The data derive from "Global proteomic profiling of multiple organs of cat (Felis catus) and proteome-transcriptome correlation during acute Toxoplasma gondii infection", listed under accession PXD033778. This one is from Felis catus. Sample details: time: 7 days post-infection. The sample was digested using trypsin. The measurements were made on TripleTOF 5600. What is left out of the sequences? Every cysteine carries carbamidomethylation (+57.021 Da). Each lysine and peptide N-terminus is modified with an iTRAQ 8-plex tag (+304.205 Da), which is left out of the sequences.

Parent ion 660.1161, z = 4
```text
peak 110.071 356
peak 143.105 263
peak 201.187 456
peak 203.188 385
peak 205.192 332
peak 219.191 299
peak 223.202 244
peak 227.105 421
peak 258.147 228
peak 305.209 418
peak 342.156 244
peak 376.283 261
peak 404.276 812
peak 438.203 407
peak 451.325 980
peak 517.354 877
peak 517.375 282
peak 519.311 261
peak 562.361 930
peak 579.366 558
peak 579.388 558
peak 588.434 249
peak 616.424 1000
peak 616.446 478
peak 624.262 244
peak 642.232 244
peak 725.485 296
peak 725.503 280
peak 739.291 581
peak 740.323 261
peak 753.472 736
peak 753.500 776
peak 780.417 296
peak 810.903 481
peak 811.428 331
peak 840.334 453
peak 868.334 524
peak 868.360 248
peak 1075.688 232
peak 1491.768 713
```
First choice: VLVHPPQDGEDEPELVQK
Est. probability: 0.90
Modifications: only the fixed ones | Theoretical neutral mass: 2636.4271 Da | Matched intensity: 46% | Neutral mass: 2636.435 Da | Stretches of unproven order: P5-D11, P13-V16
Matched peaks:
110.07	Imm-H
305.21	tag ion
376.28	a1
404.28	b1
451.33	y1
517.38	b2
562.36	y2-NH3
579.37	y2
588.43	a3
616.42	b3
624.26	int. PPQDGE
642.23	int. PQDGED
753.50	b4
810.90	b12++
1491.77	b11